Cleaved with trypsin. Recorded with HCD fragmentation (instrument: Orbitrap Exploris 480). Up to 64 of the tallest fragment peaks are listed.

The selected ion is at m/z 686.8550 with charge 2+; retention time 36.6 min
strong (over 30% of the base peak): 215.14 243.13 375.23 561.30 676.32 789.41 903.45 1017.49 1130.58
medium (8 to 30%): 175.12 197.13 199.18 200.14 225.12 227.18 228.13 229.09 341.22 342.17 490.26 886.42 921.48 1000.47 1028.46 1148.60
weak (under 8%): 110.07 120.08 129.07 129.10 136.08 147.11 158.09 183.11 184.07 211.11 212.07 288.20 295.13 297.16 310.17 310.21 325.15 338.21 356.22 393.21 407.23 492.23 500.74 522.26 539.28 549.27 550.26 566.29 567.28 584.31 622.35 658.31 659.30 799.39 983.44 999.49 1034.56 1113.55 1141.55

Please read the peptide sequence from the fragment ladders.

For the precursor at m/z 686.8550 in charge state 2+, the neutral mass is 1371.695 Da.

Take water plus a proton (19.018) as the start and read the y series from the C-terminus:
y1 175.12: +156.10 = R
y2 288.20: +113.08 = L/I
y3 375.23: +87.03 = S
y4 490.26: +115.03 = D
y5 561.30: +71.04 = A
y6 676.32: +115.02 = D
y7 789.41: +113.09 = L/I
y8 903.45: +114.04 = N
y9 1017.49: +114.04 = N
y10 1130.58: +113.09 = L/I
MH+ minus the last y ion: 242.12 = maybe E + L/I, or K + N; order not shown

Take a proton (1.007) as the start and read the b series from the N-terminus:
b2 243.13: +242.12 = maybe E + L/I, or K + N; order not shown
b3 356.22: +113.09 = L/I
b5 584.31: +228.09 = maybe M + P, or N + N; order not shown

Together the steps give [gap 242.12]LNNLDADSLR, with each open stretch written as its mass. Any L could be I.

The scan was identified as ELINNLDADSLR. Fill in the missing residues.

The gap of 242.12 is EL, calculated 242.127.
Peptide mass: 1371.699 Da (calculated).

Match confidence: 0.99
What each peak is:
- y1, 175.12
- y2, 288.20
- y3, 375.23
- y4, 490.26
- y5, 561.30
- y6, 676.32
- y7, 789.41
- y8, 903.45
- y9, 1017.49
- y10, 1130.58
- b2, 243.13
- b3, 356.22
- b5, 584.31
- y1-NH3, 158.09
- y6-H2O, 658.31
- y6-NH3, 659.30
- y8-NH3, 886.42
- y9-H2O, 999.49
- y9-NH3, 1000.47
- y9-NH3++, 500.74
- y10-NH3, 1113.55
- b2-H2O, 225.12
- b3-H2O, 338.21
- b5-H2O, 566.29
- b5-NH3, 567.28
- a2, 215.14
- int LI-CO, 199.18
- int IN-CO, 200.14
- int LI, 227.18
- int IN, 228.13
- int NN, 229.09
- int LIN, 341.22
- int INN, 342.17